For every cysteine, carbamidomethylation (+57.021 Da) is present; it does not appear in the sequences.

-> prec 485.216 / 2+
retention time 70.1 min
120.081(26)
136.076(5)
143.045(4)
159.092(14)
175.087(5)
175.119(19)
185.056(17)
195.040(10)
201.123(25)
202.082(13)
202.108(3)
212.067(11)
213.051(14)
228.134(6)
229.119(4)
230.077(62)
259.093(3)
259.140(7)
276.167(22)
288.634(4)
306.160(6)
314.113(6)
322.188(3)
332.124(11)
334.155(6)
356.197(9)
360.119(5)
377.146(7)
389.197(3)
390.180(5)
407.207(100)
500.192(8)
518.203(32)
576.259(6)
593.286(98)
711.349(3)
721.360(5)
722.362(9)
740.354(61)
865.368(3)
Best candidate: DNFWMTR
ID confidence: 0.99
Competing matches: none in contention
Chemical formula: C43H60N12O12S
Monoisotopic mass: 968.4174 Da
Cleavages seen: 5 of 6
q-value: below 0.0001
From protein: Actin-related protein 2 (Actr2, P61161)
Location: 369-375
Organism: Mus musculus
Measured neutral mass: 968.417 Da
Stretches of unproven order: D1-N2
What each peak is: {"120.081": "immonium F", "159.092": "immonium W", "175.119": "y1+", "202.082": "a2+", "212.067": "b2-H2O+", "213.051": "b2-NH3+", "230.077": "b2+", "259.140": "y2-NH3+", "276.167": "y2+", "288.634": "y4-NH3++", "306.160": "FW-CO internal", "334.155": "FW internal", "360.119": "b3-NH3+", "377.146": "b3+", "389.197": "y3-H2O+", "390.180": "y3-NH3+", "407.207": "y3+", "576.259": "y4-NH3+", "593.286": "y4+", "740.354": "y5+"}

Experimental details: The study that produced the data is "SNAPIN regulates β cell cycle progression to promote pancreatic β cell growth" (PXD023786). This sample is of Mus musculus origin. The sample: strain: Min6; material: pancreatic beta cell line cells; treatment: anti-Flag pull-down; extract: Flag immunoprecipitation eluate. Proteins were proteolysed with trypsin. Acquisition: HCD on Orbitrap Fusion Lumos.